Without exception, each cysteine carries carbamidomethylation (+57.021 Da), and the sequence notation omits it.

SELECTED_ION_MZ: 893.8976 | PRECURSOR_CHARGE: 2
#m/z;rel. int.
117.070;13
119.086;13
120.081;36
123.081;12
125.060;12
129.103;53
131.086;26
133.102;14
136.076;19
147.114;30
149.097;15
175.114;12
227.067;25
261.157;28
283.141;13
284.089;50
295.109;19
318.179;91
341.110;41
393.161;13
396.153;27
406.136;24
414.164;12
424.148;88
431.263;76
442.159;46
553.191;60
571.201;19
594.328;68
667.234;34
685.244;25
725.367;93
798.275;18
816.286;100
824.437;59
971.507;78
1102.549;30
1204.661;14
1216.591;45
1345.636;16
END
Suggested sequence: EN[Ammonia-loss]GGTENMFVMYLGNK, probability 70%
Precursor neutral mass: 1785.781 Da
Peak identities: immonium F 120.081, y1-H2O 129.103, immonium Y 136.076, y1 147.114, b2 227.067, y2 261.157, b3 284.089, y3 318.179, b4 341.110, internal NMF 393.161, a5 414.164, b5-H2O 424.148, y4 431.263, b5 442.159, b6-H2O 553.191, b6 571.201, y5 594.328, b7-H2O 667.234, b7 685.244, y6 725.367, b8-H2O 798.275, b8 816.286, y7 824.437, y8 971.507, y9 1102.549, y10 1216.591, y11 1345.636

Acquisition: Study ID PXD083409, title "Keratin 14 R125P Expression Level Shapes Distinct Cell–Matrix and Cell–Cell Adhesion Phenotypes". The sample under study is from Homo sapiens. Sample details: material: integrin adhesion complexes from keratinocytes; time: 72 h culture; extract: DTBP-crosslinked integrin adhesion complex isolation, in-gel trypsin digestion. Proteins were cut into peptides with trypsin. The mass spectrometer was Q Exactive HF.